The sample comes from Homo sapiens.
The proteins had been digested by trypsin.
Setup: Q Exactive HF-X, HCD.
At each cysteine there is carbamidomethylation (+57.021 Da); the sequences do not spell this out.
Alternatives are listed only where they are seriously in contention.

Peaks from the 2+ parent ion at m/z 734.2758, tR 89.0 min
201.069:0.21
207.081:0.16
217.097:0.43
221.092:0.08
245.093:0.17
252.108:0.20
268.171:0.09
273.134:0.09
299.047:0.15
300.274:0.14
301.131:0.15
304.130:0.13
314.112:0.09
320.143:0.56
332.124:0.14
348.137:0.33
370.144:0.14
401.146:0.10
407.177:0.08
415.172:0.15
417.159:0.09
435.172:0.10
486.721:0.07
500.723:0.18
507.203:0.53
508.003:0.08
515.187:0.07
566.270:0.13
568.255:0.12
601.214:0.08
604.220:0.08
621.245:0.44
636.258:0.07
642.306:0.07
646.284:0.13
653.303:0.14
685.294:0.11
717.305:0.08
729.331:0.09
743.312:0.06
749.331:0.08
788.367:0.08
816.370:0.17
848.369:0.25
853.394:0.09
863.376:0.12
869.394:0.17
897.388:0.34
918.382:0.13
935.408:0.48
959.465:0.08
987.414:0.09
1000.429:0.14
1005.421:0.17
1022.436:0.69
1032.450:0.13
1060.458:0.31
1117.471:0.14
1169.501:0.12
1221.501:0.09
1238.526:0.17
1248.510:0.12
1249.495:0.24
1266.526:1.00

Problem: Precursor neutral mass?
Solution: 1466.537 Da, where the mass equals 2 times (m/z − 1.00728).

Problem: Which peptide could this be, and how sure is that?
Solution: MS[Phospho]FSSNLNHYGM (confident)

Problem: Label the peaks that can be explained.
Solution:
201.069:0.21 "b2-H3PO4"
207.081:0.16 "y2"
217.097:0.43 "unassigned"
221.092:0.08 "int. YG"
245.093:0.17 "unassigned"
252.108:0.20 "int. NH"
268.171:0.09 "unassigned"
273.134:0.09 "int. HY-CO"
299.047:0.15 "b2"
300.274:0.14 "unassigned"
301.131:0.15 "int. HY"
304.130:0.13 "unassigned"
314.112:0.09 "unassigned"
320.143:0.56 "unassigned"
332.124:0.14 "unassigned"
348.137:0.33 "b3-H3PO4"
370.144:0.14 "y3"
401.146:0.10 "unassigned"
407.177:0.08 "unassigned"
415.172:0.15 "int. NHY"
417.159:0.09 "unassigned"
435.172:0.10 "b4-H3PO4"
486.721:0.07 "unassigned"
500.723:0.18 "b9-H3PO4²⁺"
507.203:0.53 "y4"
508.003:0.08 "unassigned"
515.187:0.07 "unassigned"
566.270:0.13 "unassigned"
568.255:0.12 "unassigned"
601.214:0.08 "unassigned"
604.220:0.08 "y5-NH3"
621.245:0.44 "y5"
636.258:0.07 "unassigned"
642.306:0.07 "unassigned"
646.284:0.13 "unassigned"
653.303:0.14 "unassigned"
685.294:0.11 "parent-H3PO4²⁺"
717.305:0.08 "y6-NH3"
729.331:0.09 "unassigned"
743.312:0.06 "unassigned"
749.331:0.08 "b7-H3PO4"
788.367:0.08 "unassigned"
816.370:0.17 "unassigned"
848.369:0.25 "y7"
853.394:0.09 "unassigned"
863.376:0.12 "b8-H3PO4"
869.394:0.17 "unassigned"
897.388:0.34 "unassigned"
918.382:0.13 "y8-NH3"
935.408:0.48 "y8"
959.465:0.08 "unassigned"
987.414:0.09 "unassigned"
1000.429:0.14 "b9-H3PO4"
1005.421:0.17 "y9-NH3"
1022.436:0.69 "y9"
1032.450:0.13 "unassigned"
1060.458:0.31 "unassigned"
1117.471:0.14 "unassigned"
1169.501:0.12 "y10"
1221.501:0.09 "unassigned"
1238.526:0.17 "y11-H3PO4"
1248.510:0.12 "unassigned"
1249.495:0.24 "unassigned"
1266.526:1.00 "unassigned"

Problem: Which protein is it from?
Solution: Acetyl-CoA carboxylase 1 (ACACA, Q13085), residues 1200 to 1211.

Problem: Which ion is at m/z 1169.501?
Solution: m/z 1169.501 represents y10, namely the last 10 residues (FSSNLNHYGM), charge 1+.

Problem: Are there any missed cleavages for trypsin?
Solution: None present.

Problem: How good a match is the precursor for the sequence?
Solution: Calculation gives m/z 734.2753, hence an error of +0.7 ppm.